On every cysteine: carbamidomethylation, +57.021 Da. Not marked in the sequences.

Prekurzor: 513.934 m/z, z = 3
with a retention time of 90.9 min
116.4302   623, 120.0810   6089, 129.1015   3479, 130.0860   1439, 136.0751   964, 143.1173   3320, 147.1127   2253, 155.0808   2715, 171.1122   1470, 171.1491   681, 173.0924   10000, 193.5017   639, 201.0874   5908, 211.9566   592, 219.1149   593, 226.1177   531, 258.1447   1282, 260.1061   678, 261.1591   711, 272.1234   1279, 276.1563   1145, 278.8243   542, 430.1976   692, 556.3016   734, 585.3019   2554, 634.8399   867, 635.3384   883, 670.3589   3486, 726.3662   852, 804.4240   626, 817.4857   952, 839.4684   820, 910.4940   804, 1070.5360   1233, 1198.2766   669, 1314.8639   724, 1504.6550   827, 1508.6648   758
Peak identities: 147.1127 y1+ | 839.4684 y7+ | 910.4940 y8+ | 1070.5360 y9+ | 585.3019 y10++ | 634.8399 y11++ | 670.3589 y12++ | 201.0874 b2+ | 272.1234 b3+ | 129.1015 y1-H2O+ | 130.0860 y1-NH3+ | 726.3662 y13-NH3++ | 173.0924 a2+ | 143.1173 internal AV-CO | 171.1122 internal AV | 260.1061 internal VC | 261.1591 internal LF | 120.0810 immonium F | 635.3384 y11++ isotope
Matches:
1) AEAVVCAPALFLEK, carrying a sodium ion in place of a proton (+21.982 Da) at an undetermined site (fairly high, 90%)
From protein: Triosephosphate isomerase (tpiA, P27876); Taxon: Bacillus subtilis; Measured neutral mass: 1538.780 Da

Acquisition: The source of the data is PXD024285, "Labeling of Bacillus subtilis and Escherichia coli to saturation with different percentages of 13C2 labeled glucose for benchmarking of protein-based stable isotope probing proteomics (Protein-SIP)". The study's record names Escherichia coli and Bacillus subtilis subsp. subtilis 6051-HGW. The sample: strain: ATCC 6051; material: cells; medium: Bacillus minimal medium with glucose; treatment: glucose-2-13C labeling; dose: 0% 13C2 glucose (natural abundance). Protease used: trypsin. Precursors were fragmented using HCD; instrument: Q Exactive Plus.